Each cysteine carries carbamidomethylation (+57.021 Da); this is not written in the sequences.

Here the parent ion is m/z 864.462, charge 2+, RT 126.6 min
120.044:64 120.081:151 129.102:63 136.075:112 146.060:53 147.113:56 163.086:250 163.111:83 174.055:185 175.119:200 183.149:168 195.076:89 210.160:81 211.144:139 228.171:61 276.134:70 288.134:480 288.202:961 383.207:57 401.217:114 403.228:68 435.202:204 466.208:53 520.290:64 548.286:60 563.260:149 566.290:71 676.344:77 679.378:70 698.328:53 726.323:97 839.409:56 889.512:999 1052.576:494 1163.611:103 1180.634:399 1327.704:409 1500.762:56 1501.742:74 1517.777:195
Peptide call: IPW[+3.9949]FQYPIIYDIR
Confidence: 0.90
Mods: oxidation to kynurenine on W3
Formula: C86H122N18O20
Calculated mass: 1726.9083 Da
Bond coverage: 10 of 12
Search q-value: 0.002
Protein's organism: Homo sapiens
Measured neutral mass: 1726.909 Da
Order taken from the database: I1-P2, P7-I8
Marked peaks: y1 at 175.119, y2 at 288.202, y3 at 403.228, y4 at 566.290, y5 at 679.378, y7 at 889.512, y8 at 1052.576, y9 at 1180.634, y10 at 1327.704, y11 at 1517.777, b2 at 211.144, b3 at 401.217, b4 at 548.286, b5 at 676.344, b6 at 839.409, y9-NH3 at 1163.611, y11-NH3 at 1500.762, b3-H2O at 383.207, a2 at 183.149, a4 at 520.290, internal-FQ at 276.134, internal-PW[+3.9949] at 288.134, internal-PW[+3.9949]F at 435.202, internal-W[+3.9949]FQ at 466.208, internal-PW[+3.9949]FQ at 563.260, internal-PW[+3.9949]FQY at 726.323, imm. F at 120.081, imm. Y at 136.075

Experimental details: The sample was sourced from Homo sapiens. Sample conditions: strain: MOLM-14; material: cells; genotype: NRAS G12C; extract: multiplexed kinase inhibitor bead enrichment. The peptides result from digestion with trypsin. Fragmentation by HCD; spectra measured on Q Exactive HF.